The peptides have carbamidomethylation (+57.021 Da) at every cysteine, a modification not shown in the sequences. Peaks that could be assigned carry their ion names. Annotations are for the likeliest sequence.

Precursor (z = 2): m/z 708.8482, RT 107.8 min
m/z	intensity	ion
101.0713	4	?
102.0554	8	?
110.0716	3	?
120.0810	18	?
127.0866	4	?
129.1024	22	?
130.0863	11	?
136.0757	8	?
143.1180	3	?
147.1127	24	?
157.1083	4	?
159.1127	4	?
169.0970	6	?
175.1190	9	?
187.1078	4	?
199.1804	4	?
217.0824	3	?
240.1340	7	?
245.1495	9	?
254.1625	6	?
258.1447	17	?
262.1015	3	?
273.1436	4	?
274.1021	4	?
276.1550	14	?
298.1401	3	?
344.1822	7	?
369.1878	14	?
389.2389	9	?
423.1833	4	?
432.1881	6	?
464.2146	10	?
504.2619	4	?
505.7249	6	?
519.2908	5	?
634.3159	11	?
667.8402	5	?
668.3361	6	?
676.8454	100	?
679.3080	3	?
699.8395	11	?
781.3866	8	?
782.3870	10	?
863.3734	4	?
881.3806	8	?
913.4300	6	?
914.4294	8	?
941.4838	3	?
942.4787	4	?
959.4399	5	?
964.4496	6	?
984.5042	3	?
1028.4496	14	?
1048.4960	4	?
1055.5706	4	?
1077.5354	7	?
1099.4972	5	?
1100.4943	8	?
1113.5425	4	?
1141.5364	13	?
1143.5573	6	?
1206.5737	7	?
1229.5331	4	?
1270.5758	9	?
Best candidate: unidentified

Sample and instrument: Proteins were subjected to digestion with trypsin. Recorded with HCD fragmentation (instrument: Q Exactive).